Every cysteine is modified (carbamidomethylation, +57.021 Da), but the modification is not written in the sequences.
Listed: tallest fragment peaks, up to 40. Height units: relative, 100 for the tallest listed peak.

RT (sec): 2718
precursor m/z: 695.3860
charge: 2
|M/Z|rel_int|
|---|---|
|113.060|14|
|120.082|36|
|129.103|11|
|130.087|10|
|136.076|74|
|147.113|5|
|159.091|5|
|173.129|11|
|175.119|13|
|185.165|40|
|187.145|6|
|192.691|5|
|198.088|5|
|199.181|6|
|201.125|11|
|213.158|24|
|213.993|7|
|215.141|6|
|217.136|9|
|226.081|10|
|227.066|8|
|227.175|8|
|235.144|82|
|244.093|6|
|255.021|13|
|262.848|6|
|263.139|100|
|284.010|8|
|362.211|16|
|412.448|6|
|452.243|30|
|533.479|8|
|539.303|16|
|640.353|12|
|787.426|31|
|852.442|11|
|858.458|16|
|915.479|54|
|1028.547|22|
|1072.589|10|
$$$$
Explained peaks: 175.119 -> y(1) +R, 539.303 -> y(5), 640.353 -> y(6) +T, 787.426 -> y(7) +F, 858.458 -> y(8) +A, 915.479 -> y(9) +G, 263.139 -> b(2) +VY, 362.211 -> b(3) +V, 235.144 -> a(2), 185.165 -> internal VL-CO, 213.158 -> internal VL, 120.082 -> imm. F, 136.076 -> imm. Y
Proposed peptides:
1) VYVLGAFTGLHGR	near certain, 99%
Modifications: none
Calculated mass: 1388.7565 Da
Precursor error: +0.7 ppm
Backbone bonds with an ion: 8 of 12
Protein match: Pantetheine hydrolase VNN2 (VNN2, O95498)
Location: 381-393
Stretches of unproven order: V1-Y2, G9-G12

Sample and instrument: The analysed material came from Homo sapiens. The data were collected using HCD fragmentation.